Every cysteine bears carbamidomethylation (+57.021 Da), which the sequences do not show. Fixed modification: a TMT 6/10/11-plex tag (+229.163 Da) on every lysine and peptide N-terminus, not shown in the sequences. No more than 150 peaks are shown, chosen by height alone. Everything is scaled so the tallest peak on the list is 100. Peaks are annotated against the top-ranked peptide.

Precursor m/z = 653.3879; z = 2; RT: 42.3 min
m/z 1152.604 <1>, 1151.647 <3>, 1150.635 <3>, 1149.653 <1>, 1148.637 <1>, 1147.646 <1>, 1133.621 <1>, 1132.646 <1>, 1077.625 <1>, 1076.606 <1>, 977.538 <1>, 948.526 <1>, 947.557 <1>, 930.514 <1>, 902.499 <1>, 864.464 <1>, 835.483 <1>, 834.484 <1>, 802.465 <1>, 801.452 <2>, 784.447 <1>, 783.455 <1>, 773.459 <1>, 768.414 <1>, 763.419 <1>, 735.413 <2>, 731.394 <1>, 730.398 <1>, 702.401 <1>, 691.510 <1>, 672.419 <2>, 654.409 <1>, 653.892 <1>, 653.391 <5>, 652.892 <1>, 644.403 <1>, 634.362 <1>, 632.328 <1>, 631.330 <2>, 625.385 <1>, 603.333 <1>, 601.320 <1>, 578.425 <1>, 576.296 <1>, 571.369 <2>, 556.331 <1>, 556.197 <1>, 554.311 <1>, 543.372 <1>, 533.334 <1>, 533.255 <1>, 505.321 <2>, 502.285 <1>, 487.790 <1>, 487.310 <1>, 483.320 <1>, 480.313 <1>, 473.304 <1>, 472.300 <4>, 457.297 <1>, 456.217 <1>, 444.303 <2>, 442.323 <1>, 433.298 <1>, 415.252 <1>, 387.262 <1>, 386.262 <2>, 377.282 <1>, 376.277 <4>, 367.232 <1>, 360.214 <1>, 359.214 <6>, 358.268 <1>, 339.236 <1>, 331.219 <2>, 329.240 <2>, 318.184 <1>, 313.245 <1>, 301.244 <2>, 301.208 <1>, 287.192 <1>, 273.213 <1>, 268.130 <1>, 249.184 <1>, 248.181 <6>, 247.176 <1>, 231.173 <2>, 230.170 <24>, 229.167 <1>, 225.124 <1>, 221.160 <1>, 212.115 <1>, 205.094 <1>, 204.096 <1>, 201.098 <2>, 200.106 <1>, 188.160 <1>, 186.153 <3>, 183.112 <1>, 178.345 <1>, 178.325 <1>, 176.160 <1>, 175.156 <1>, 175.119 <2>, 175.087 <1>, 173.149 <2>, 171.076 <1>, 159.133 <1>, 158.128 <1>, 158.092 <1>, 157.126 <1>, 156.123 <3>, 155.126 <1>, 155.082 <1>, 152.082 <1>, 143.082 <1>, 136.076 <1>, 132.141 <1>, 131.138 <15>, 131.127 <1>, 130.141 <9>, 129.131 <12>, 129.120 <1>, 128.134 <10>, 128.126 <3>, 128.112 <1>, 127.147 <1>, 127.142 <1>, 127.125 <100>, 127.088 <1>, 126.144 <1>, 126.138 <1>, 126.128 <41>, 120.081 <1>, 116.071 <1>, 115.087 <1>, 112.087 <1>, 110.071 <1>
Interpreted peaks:
  376.28 y1 +K
  505.32 y2 +E
  634.36 y3 +E
  735.41 y4 +T
  834.48 y5 +V
  947.56 y6 +I
  359.21 b1 +E
  472.30 b2 +I
  571.37 b3 +V
  672.42 b4 +T
  801.45 b5 +E
  930.51 b6 +E
  358.27 y1-H2O
  487.31 y2-H2O
  783.46 b5-H2O
  331.22 a1
  444.30 a2
  543.37 a3
  653.39 p^2
  230.17 intact tag
  126.13 reporter ion
  127.13 reporter ion
  128.13 reporter ion
  128.13 reporter ion
  129.13 reporter ion
  130.14 reporter ion
  131.14 reporter ion
  132.14 reporter ion+i
  231.17 intact tag+i
  360.21 b1+i
  377.28 y1+i
  473.30 b2+i
  653.89 p^2+i
  835.48 y5+i
Peptide candidates:
* EIVTEEK (99%)
Modifications: only the fixed ones
Elemental formula: C52[13C]8H102N10[15N]2O19
Calculated monoisotopic mass: 1304.7593 Da
Error: +1.5 ppm
Intensity explained: 77%
Cleavages seen: 6 of 6
Measured neutral mass: 1304.761 Da

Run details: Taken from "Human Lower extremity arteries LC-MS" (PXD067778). Organism(s): Homo sapiens. Recorded for this sample: material: lower extremity artery. The peptides come from proteins digested with trypsin. MS2 spectra: HCD, acquired on TripleTOF 5600.